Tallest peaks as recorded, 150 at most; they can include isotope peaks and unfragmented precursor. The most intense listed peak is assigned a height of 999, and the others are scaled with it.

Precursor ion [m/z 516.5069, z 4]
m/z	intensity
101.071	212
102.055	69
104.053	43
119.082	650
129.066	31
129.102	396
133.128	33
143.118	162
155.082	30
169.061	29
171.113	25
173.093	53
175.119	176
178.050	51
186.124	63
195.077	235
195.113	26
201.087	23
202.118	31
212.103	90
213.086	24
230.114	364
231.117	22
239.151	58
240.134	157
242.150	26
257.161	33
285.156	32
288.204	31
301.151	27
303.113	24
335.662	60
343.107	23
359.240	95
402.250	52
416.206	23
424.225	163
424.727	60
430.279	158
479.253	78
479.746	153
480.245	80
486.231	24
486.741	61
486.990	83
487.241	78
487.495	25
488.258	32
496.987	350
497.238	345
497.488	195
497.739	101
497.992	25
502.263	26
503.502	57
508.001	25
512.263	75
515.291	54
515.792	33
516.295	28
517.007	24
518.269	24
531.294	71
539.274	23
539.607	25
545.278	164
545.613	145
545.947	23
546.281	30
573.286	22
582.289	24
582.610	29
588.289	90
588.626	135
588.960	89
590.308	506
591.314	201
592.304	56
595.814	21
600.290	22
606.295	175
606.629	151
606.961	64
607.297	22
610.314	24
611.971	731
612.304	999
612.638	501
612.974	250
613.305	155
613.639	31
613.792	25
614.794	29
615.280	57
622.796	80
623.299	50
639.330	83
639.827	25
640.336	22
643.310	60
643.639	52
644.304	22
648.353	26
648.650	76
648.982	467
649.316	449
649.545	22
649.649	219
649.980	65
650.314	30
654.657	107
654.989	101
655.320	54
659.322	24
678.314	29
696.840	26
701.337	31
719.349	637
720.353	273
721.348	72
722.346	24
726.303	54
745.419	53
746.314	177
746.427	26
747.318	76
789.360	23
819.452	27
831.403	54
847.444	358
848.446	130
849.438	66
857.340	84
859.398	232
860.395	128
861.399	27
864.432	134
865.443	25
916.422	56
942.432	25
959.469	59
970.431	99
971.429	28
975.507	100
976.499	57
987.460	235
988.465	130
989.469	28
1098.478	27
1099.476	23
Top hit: TQAEEREMIQKEC[Carbamidomethyl]AAIR (high)
PTMs: carbamidomethylation on C13
Molecular formula: C83H143N27O30S2
Bond coverage: 14 of 16
Protein: AP-1 complex subunit gamma-1 (AP1G1, O43747)
Taxon: Homo sapiens
Order taken from the database: R6-E7, M8-I9
Peaks accounted for:
175.119: y1 +R
288.204: y2 +I
359.240: y3 +A
430.279: y4 +A
590.308: y5 +C[Carbamidomethyl]
719.349: y6 +E
847.444: y7 +K
424.225: y7^2+
975.507: y8 +Q
488.258: y8^2+
610.314: y10^2+ +MI
502.263: y12^3+ +RE
545.278: y13^3+ +E
588.289: y14^3+ +E
611.971: y15^3+ +A
654.657: y16^3+ +Q
230.114: b2 +TQ
301.151: b3 +A
573.286: y5-NH3
701.337: y6-H2O
479.253: y8-H2O^2+
479.746: y8-NH3^2+
212.103: b2-H2O
213.086: b2-NH3
202.118: a2
303.113: internal C[Carbamidomethyl]AA
486.231: internal AEER
101.071: imm. Q
102.055: imm. E
104.053: imm. M
231.117: b2 13C
424.727: y7^2+ 13C
480.245: y8-NH3^2+ 13C
545.613: y13^3+ 13C
545.947: y13^3+ 13C2
546.281: y13^3+ 13C3
588.626: y14^3+ 13C
588.960: y14^3+ 13C2
591.314: y5 13C
612.304: y15^3+ 13C
612.638: y15^3+ 13C2
612.974: y15^3+ 13C3
654.989: y16^3+ 13C
655.320: y16^3+ 13C2
720.353: y6 13C
848.446: y7 13C

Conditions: Biological source: Homo sapiens. For digestion, trypsin was used. Acquired with HCD fragmentation.